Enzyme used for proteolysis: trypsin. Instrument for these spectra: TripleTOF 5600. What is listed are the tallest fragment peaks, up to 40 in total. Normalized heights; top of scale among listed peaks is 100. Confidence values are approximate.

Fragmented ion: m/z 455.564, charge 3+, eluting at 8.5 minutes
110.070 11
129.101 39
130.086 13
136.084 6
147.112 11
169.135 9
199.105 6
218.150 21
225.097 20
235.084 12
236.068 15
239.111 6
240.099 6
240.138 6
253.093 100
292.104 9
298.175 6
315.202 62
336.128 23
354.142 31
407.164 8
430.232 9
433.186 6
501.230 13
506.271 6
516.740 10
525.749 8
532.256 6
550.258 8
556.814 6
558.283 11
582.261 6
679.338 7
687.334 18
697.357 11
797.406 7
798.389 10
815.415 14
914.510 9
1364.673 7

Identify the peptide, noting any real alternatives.
1) DHTPVKEQDPAK (firm)

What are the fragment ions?
110.070 (Imm-H) | 129.101 (y1-H2O) | 130.086 (y1-NH3) | 147.112 (y1) | 218.150 (y2) | 225.097 (a2) | 235.084 (b2-H2O) | 239.111 (internal HT) | 253.093 (b2) | 298.175 (y3-NH3) | 315.202 (y3) | 336.128 (b3-H2O) | 354.142 (b3) | 430.232 (y4) | 433.186 (b4-H2O) | 501.230 (internal KEQD) | 506.271 (y9^2+) | 516.740 (b9-H2O^2+) | 525.749 (b9^2+) | 532.256 (b5-H2O) | 550.258 (b5) | 558.283 (y5) | 687.334 (y6) | 797.406 (y7-H2O) | 798.389 (y7-NH3) | 815.415 (y7) | 914.510 (y8) | 1364.673 (p)

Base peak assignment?
You are looking at b2 at m/z 253.093, which corresponds to the first 2 residues (DH), charge 1+.

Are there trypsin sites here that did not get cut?
1, after K6.

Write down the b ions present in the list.
b2, b3, b5 and b9.

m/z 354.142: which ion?
For m/z 354.142, the assignment is b3: the first 3 residues (DHT), charge 1+.